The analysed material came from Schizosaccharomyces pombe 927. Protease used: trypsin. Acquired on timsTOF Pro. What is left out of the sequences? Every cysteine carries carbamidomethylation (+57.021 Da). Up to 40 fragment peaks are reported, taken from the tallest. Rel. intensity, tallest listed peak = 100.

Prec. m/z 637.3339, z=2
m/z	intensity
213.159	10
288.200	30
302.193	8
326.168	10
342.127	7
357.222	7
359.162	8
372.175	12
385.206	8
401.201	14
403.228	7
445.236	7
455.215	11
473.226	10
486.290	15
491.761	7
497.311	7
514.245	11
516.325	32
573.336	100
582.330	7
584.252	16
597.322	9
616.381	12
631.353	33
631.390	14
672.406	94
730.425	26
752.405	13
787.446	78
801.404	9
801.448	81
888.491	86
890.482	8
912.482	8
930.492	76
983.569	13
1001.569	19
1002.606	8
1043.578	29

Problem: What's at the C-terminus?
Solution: R, arginine.

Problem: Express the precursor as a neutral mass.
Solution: 1272.653 Da [(m/z − 1.00728) × 2].

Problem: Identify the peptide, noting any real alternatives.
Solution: ETLEEVGIDLR
How sure: 0.99

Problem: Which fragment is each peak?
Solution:
288.20	y2
326.17	b3-H2O
372.18	internal LEE
385.21	internal VGID
403.23	y3
455.22	b4-H2O
473.23	b4
573.34	y5
584.25	b5-H2O
672.41	y6
801.45	y7
912.48	y8-H2O
930.49	y8
1043.58	y9

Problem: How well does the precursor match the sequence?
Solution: The expected m/z is 637.3353, making the error -2.3 ppm.

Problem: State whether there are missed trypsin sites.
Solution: Missed cleavages: none.

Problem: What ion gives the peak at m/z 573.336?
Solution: Peak m/z 573.336 -> y5: the last 5 residues (GIDLR), charge 1+.

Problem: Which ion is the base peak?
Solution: The ion y5 accounts for m/z 573.336: the last 5 residues (GIDLR), charge 1+.